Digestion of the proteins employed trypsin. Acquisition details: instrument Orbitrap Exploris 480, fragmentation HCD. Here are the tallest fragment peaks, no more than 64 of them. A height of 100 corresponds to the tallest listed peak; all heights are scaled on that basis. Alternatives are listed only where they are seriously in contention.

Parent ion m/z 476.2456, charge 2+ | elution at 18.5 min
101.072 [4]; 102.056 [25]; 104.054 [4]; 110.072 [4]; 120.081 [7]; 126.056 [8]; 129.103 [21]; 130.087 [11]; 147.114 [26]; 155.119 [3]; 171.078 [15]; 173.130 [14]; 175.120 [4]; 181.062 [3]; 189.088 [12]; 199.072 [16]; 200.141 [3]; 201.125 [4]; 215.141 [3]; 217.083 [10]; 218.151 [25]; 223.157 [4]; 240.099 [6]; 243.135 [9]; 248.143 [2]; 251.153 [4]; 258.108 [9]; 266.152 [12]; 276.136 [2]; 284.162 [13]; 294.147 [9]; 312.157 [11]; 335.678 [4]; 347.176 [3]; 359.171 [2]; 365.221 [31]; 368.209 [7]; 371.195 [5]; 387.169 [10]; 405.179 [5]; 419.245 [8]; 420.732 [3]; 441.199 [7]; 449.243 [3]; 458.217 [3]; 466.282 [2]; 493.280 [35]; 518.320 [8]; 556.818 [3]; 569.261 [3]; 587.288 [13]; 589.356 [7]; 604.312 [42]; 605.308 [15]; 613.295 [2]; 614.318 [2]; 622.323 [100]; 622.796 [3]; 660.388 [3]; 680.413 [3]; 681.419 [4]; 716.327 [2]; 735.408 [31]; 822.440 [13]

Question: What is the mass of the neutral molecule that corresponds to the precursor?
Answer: A neutral mass of 950.477 Da follows from (m/z − 1.00728) × 2.

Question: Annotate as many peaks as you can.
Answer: 622.32 -> y5, 604.31 -> y5-H2O, 493.28 -> y4, 735.41 -> y6, 365.22 -> y3, 147.11 -> y1, 102.06 -> a1, 218.15 -> y2, 129.10 -> y1-H2O, 199.07 -> b2-H2O, 822.44 -> y7, 189.09 -> a2, 312.16 -> b3-H2O, 130.09 -> y1-NH3, 387.17 -> internal-EQF-H2O, 217.08 -> b2, 258.11 -> internal-EQ, 243.14 -> internal-IE, 441.20 -> b4-H2O, 120.08 -> immonium F, 368.21 -> y6²⁺, 240.10 -> internal-EQ-H2O, 405.18 -> internal-EQF, 371.20 -> internal-IEQ, 201.13 -> y2-NH3, 101.07 -> immonium Q, 215.14 -> internal-IE-CO, 347.18 -> internal-QFA, 200.14 -> y2-H2O, 569.26 -> b5-H2O, 248.14 -> internal-QF-CO, 716.33 -> b6-H2O, 276.14 -> internal-QF

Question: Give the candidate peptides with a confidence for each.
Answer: ESIEQFAK
Reliability: high, 99%
Not ruled out: none

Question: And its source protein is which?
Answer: Glutamyl-tRNA amidotransferase (C3Y92_09885, A0A4P6HLE9, Solidesulfovibrio carbinolicus), residues 62 to 69.